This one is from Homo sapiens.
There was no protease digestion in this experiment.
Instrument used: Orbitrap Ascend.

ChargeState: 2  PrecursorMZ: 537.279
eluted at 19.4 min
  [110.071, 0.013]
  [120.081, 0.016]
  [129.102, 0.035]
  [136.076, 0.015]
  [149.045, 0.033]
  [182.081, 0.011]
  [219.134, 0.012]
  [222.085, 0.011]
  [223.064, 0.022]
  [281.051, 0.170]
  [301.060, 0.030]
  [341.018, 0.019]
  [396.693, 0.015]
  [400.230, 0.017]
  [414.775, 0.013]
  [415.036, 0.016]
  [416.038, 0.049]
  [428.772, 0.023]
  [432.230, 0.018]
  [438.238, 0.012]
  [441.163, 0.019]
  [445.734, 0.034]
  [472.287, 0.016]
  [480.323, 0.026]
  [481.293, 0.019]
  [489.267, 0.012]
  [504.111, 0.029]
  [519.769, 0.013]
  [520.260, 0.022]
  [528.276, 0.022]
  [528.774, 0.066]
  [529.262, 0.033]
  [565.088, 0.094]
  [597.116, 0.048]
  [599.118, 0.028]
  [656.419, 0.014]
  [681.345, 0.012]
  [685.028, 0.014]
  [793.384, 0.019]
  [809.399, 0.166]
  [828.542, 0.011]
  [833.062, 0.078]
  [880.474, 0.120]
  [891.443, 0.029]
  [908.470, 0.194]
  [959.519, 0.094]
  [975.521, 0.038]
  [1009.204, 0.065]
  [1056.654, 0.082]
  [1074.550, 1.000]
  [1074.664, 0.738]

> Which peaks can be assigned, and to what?
immonium H: 110.071
immonium F: 120.081
b7-NH3^2: 396.693
b3: 400.230
b8-H2O^2: 445.734
b4-NH3: 520.260
prec-H2O^2: 528.276
prec-NH3^2: 528.774
b6: 681.345
b7: 809.399
a8: 880.474
b8-NH3: 891.443
b8: 908.470

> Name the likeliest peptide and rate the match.
RKDHSGQVF [very likely]

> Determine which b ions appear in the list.
b3, b6, b7 and b8.

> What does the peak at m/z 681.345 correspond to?
The ion observed at m/z 681.345 is b6. It represents the first 6 residues (RKDHSG), charge 1+.